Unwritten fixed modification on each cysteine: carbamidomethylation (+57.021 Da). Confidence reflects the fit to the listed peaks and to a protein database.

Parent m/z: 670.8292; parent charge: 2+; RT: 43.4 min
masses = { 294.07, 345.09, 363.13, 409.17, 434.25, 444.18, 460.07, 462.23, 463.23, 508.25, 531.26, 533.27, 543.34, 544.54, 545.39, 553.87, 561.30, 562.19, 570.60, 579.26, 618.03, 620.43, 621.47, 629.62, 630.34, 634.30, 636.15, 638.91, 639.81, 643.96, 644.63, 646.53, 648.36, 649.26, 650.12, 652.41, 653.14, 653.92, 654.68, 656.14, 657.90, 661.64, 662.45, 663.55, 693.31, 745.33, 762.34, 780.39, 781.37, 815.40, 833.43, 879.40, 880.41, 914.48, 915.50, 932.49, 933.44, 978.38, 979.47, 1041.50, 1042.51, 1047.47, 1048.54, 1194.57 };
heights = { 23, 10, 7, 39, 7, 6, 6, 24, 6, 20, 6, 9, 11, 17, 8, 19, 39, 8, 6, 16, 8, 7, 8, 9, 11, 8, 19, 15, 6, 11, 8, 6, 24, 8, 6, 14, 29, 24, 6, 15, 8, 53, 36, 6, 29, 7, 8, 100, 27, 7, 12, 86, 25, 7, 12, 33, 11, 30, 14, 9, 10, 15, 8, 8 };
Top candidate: FSQVVSNAVDM(+15.99)K
Probability: 0.99
Molecular formula: C57H93N15O20S
Calculated mass: 1339.6442 Da
Error: -0.3 ppm
Share of listed intensity explained: 71%
Backbone bonds with an ion: 10 of 11
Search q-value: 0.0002
Annotated peaks:
m/z 294.07: y2 +M(+15.99)K
m/z 409.17: y3 +D
m/z 508.25: y4 +V
m/z 579.26: y5 +A
m/z 693.31: y6 +N
m/z 780.39: y7 +S
m/z 879.40: y8 +V
m/z 978.38: y9 +V
m/z 553.87: y10²⁺ +Q
m/z 363.13: b3 +FSQ
m/z 462.23: b4 +V
m/z 561.30: b5 +V
m/z 648.36: b6 +S
m/z 833.43: b8 +NA
m/z 932.49: b9 +V
m/z 1047.47: b10 +D
m/z 1194.57: b11 +M(+15.99)
m/z 345.09: b3-H2O
m/z 444.18: b4-H2O
m/z 543.34: b5-H2O
m/z 630.34: b6-H2O
m/z 745.33: b7-NH3
m/z 815.40: b8-H2O
m/z 914.48: b9-H2O
m/z 915.50: b9-NH3
m/z 434.25: a4
m/z 533.27: a5
m/z 620.43: a6
m/z 661.64: p-H2O²⁺
m/z 463.23: b4 iso1
m/z 562.19: b5 iso1
m/z 649.26: b6 iso1
m/z 781.37: y7 iso1
m/z 880.41: y8 iso1
m/z 933.44: b9 iso1
m/z 979.47: y9 iso1
m/z 1048.54: b10 iso1

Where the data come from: Protease for the digest: trypsin. The fragments were produced by CID. Fragment m/z values are accurate only to about 0.5.